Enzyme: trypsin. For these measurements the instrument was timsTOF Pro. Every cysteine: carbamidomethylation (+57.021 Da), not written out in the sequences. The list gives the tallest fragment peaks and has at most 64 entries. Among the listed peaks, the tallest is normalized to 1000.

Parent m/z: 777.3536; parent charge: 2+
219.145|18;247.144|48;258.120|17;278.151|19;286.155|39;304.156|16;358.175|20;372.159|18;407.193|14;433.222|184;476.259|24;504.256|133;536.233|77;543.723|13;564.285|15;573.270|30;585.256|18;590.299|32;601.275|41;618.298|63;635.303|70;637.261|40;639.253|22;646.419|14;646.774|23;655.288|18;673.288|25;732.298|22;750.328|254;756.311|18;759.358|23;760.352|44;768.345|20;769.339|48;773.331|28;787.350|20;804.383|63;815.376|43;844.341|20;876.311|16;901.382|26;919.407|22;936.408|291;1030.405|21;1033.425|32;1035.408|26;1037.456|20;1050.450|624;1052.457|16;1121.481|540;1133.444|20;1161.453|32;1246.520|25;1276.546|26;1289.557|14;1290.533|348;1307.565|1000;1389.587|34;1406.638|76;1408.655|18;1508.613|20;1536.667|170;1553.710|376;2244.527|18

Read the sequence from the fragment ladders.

With m/z 777.3536 and charge 2+, the precursor has a neutral mass of 1552.693 Da.

y series, C-terminal end first, starting from the mass of water plus a proton (19.018):
y2 278.151: +259.133 = a mass that would fit K + M
y3 407.193: +129.042 = E
y4 536.233: +129.040 = E
y5 635.303: +99.070 = V
y6 750.328: +115.025 = D
y7 936.408: +186.080 = W
y8 1050.450: +114.042 = N
y9 1121.481: +71.031 = A
y10 1307.565: +186.084 = W
y11 1406.638: +99.073 = V
Delta (MH+ - last y): 147.06 = F

b series from the N-terminal end, starting value H+ (1.007):
b2 247.144: +246.137 = a mass that would fit F + V
b3 433.222: +186.078 = W
b4 504.256: +71.034 = A
b5 618.298: +114.042 = N
b6 804.383: +186.085 = W
b7 919.407: +115.024 = D
b(n) 1276.546: +357.139 = residues not identified by this step
Last b -> MH+ - H2O (whole peptide): 259.14 = a mass that would fit K + M

Sequence with mass gaps: FVWANWDVEE(259.133 Da).

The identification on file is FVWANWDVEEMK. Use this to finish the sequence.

The gap of 259.133 is MK, calculated 259.135.
The whole peptide comes to 1552.702 Da, against 1552.693 measured.

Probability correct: 0.99
Peaks accounted for: a(2) (219.145), b(2) (247.144), internal-WA (258.120), y(2) (278.151), internal-VW (286.155), y(3) (407.193), b(3) (433.222), a(4) (476.259), b(4) (504.256), y(4) (536.233), b(5)-NH3 (601.275), b(5) (618.298), y(5) (635.303), y(6) (750.328), precursor-H2O^2 (768.345), b(6)-NH3 (787.350), b(6) (804.383), b(7)-H2O (901.382), b(7) (919.407), y(7) (936.408), y(8)-NH3 (1033.425), y(8) (1050.450), y(9) (1121.481), b(10) (1276.546), y(10)-H2O (1289.557), y(10)-NH3 (1290.533), y(10) (1307.565), b(11)-H2O (1389.587), y(11) (1406.638), precursor (1553.710)